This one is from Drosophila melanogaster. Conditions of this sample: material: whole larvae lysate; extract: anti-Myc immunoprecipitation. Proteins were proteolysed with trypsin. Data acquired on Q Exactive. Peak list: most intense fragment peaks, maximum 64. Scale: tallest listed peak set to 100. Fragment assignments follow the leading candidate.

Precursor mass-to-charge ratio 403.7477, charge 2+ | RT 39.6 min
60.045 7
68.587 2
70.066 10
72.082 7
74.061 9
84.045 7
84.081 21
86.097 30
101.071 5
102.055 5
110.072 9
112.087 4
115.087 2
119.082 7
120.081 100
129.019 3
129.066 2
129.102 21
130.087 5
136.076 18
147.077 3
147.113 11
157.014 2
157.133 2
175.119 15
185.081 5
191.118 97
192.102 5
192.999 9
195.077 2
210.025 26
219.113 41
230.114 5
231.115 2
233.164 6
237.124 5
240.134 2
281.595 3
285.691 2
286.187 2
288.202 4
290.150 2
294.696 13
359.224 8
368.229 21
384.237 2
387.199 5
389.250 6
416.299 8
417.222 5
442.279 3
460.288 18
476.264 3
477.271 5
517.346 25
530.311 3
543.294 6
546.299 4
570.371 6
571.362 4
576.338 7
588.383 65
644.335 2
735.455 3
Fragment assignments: 147.11 = y1 +K; 416.30 = y3 +LR; 517.35 = y4 +T; 588.38 = y5 +A; 294.70 = y5++; 735.46 = y6 +F; 368.23 = y6++; 219.11 = b2 +AF; 290.15 = b3 +A; 129.10 = y1-H2O; 130.09 = y1-NH3; 286.19 = y2-NH3; 570.37 = y5-H2O; 571.36 = y5-NH3; 285.69 = y5-H2O++; 359.22 = y6-H2O++; 191.12 = a2; 442.28 = int(ATLR); 74.06 = immonium T; 84.08 = immonium K-NH3; 86.10 = immonium L/I; 112.09 = immonium R-NH3; 120.08 = immonium F
Plausible peptides:
1) AFATLRK, probability 0.99
Molecular formula: C37H63N11O9; Protein: Large ribosomal subunit protein eL13 (RpL13, P41126); Position in protein: 178-184; Measured neutral mass: 805.481 Da; Order not fixed by the main ion series: L5-R6